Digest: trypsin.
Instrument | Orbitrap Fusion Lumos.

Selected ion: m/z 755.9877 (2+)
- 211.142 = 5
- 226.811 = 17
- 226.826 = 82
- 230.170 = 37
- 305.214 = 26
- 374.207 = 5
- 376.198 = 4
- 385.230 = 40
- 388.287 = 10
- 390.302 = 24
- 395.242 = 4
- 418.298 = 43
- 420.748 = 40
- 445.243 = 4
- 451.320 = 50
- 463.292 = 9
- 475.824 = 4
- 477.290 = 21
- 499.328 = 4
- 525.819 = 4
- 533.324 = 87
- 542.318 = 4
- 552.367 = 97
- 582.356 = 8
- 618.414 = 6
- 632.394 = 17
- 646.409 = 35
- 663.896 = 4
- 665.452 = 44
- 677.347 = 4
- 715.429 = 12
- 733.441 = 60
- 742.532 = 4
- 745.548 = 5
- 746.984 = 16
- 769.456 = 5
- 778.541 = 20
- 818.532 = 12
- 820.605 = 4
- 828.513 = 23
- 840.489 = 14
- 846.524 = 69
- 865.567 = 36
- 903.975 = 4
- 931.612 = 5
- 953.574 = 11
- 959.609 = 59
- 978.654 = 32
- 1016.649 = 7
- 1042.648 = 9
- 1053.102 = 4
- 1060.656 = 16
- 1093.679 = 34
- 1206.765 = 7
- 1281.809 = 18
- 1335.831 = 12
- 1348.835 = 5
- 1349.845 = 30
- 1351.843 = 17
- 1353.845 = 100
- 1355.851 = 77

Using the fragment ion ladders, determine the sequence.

Neutral precursor mass: 1509.961 Da, from m/z 755.9877 at charge 2+.

Starting from water plus a proton (19.018), the y series reads from the C-terminus:
y1 451.320: +432.302 = K(+304.21)
y2 552.367: +101.047 = T
y3 665.452: +113.085 = L/I
y4 778.541: +113.089 = L/I
y5 865.567: +87.026 = S
y6 978.654: +113.087 = L/I
y7 1093.679: +115.025 = D
Final y -> MH+: 417.29 = L/I with the terminal +304.21

The b ladder begins at 1.007 (a proton) and is read from the N-terminus:
b1 418.298: +417.291 = L/I with the terminal +304.21
b2 533.324: +115.026 = D
b3 646.409: +113.085 = L/I
b4 733.441: +87.032 = S
b5 846.524: +113.083 = L/I
b6 959.609: +113.085 = L/I
b7 1060.656: +101.047 = T
(MH+ - H2O) less the final b ion: 432.30 = K(+304.21)

The matched peptide reads (tmtpro)-IDLSLITK(tmtpro) and has a calculated mass of 1509.963 Da. Telling L from I takes more than these masses.

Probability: 99%
Ion assignments:
* 305.214 = tag ion
* 390.302 = a1
* 418.298 = b1
* 451.320 = y1
* 533.324 = b2
* 552.367 = y2
* 618.414 = a3
* 646.409 = b3
* 665.452 = y3
* 715.429 = b4-18
* 733.441 = b4
* 746.984 = parent-18^2
* 778.541 = y4
* 818.532 = a5
* 828.513 = b5-18
* 846.524 = b5
* 865.567 = y5
* 931.612 = a6
* 959.609 = b6
* 978.654 = y6
* 1042.648 = b7-18
* 1060.656 = b7
* 1093.679 = y7